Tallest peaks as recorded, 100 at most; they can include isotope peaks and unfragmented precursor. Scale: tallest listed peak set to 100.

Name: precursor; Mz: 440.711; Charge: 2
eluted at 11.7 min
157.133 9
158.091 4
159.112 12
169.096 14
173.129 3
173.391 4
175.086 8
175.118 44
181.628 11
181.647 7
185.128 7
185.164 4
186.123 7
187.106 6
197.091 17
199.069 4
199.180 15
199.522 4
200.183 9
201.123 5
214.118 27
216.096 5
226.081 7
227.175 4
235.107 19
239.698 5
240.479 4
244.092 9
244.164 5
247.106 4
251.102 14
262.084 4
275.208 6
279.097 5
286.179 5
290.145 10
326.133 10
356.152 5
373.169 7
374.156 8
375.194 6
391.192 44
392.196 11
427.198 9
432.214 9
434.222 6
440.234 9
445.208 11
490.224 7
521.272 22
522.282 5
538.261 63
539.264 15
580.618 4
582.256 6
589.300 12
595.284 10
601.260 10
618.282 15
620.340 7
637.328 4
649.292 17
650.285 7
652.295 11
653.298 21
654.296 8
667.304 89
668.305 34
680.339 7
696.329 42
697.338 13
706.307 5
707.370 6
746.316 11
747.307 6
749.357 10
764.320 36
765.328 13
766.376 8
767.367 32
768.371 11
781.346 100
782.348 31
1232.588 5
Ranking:
* VNEFTDR (99%)
Molecular formula: C37H57N11O14; Calculated monoisotopic mass: 879.4086 Da; Backbone bonds with an ion: 6 of 6; Protein match: Oleate-activated transcription factor 1 (OAF1, P39720); Position in protein: 277-283; Precursor neutral mass: 879.407 Da
Assignments:
mz,ion
781.346,y(6)
667.304,y(5)
538.261,y(4)
391.192,y(3)
175.118,y(1)
764.320,y(6)-NH3
668.305,y(5) iso1
782.348,y(6) iso1
214.118,b(2)
197.091,b(2)-NH3
649.292,y(5)-H2O
539.264,y(4) iso1
765.328,y(6)-NH3 iso1
392.196,y(3) iso1
290.145,y(2)
326.133,b(3)-NH3
244.092,NE internal
490.224,b(4)
186.123,a(2)
226.081,NE-H2O internal
216.096,NE-CO internal
706.307,b(6)
158.091,y(1)-NH3

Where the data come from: Species sampled: Saccharomyces cerevisiae. Sample details: strain: BY4741; material: isolated vacuoles; genotype: vps35 deletion; time: stationary phase. Peptides were generated by digestion with trypsin. Data were collected with HCD fragmentation on Orbitrap Eclipse.